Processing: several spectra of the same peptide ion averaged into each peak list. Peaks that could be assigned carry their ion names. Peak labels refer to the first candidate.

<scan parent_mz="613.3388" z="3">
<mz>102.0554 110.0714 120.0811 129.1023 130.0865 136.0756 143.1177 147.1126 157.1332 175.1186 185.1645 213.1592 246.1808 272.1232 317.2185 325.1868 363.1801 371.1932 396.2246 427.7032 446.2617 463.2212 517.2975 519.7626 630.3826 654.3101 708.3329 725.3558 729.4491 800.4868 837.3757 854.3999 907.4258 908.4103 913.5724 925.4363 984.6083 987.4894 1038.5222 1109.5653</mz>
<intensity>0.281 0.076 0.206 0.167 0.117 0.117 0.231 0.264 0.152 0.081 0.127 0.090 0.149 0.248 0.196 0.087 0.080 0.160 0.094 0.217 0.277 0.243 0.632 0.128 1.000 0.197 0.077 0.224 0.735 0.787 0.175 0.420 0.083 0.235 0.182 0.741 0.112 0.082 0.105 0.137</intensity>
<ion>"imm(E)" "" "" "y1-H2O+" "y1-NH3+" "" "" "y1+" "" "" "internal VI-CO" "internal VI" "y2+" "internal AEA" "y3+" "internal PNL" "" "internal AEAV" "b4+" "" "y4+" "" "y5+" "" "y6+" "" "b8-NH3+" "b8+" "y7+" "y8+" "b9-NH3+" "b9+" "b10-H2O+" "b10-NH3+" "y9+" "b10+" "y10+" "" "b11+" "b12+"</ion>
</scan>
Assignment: APNLGSNAEALAVIAEAVK
Conf.: probable
Mods: none | Explained intensity: 81% | Bonds covered: 12 of 18 | Source protein: Enolase (eno, P0A6P9) | Organism: Escherichia coli | Residues whose order the peaks leave open: A1-L4, G5-A8

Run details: Taxonomy: Escherichia coli. Fragmented using HCD.